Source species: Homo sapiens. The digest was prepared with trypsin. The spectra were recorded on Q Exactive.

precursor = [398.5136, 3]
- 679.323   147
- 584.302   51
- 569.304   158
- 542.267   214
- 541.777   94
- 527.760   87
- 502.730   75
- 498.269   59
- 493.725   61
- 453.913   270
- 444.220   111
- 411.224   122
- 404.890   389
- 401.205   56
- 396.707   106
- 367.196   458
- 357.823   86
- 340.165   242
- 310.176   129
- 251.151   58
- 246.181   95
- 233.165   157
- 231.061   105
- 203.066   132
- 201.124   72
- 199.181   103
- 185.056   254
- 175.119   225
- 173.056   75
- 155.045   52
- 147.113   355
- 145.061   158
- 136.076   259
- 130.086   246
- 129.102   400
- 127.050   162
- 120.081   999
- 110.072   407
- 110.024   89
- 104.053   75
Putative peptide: DGNDLHMTYK
Certainty: confident, 99%
Also possible: none found
Mods: none | Chemical formula: C50H76N14O18S | Monoisotopic mass: 1192.5183 Da | Mass error: +0.6 ppm | Intensity explained: 41% | Bond coverage: 7 of 9 | Source protein: DnaJ homolog subfamily A member 2 (DNAJA2, O60884) | Residues: 263-272 | Observed mass: 1192.519 Da | Stretches of unproven order: D1-G2, N3-D4
Annotation: y1 +K (147.11), y2 +Y (310.18), y3 +T (411.22), y4 +M (542.27), y5 +H (679.32), y5^2 (340.17), y6^2 +L (396.71), b2 +DG (173.06), y1-18 (129.10), y1-17 (130.09), y8-17^2 (502.73), b2-18 (155.05), a2 (145.06), immonium M (104.05), immonium H (110.07), immonium Y (136.08)